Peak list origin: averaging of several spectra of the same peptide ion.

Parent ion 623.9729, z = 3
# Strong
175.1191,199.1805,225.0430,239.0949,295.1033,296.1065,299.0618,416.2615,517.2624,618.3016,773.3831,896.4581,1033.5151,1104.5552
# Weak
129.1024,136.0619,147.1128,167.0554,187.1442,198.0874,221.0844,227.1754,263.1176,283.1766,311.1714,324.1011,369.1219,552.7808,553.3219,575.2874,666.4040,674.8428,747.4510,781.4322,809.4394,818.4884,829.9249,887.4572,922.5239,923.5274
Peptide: LIGS[Phospho]ALMAHDDLHAAVR
Posterior probability: 99%
Molecular formula: C77H129N24O26PS
Bond coverage: 11 of 16
Protein match: Tryptophan biosynthesis protein TrpCF (trpC, P00909)
Residues whose order the peaks leave open: G3-A5, A14-V16
Assignments:
175.1191: y1
416.2615: y4
553.3219: y5
666.4040: y6
781.4322: y7
896.4581: y8
1033.5151: y9
517.2624: y9²⁺
1104.5552: y10
552.7808: y10²⁺
618.3016: y11²⁺
674.8428: y12²⁺
227.1754: b2
773.3831: y15-H3PO4²⁺
829.9249: y16-H3PO4²⁺
199.1805: a2

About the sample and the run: Taxonomy: Escherichia coli. The peptide ions were fragmented by HCD.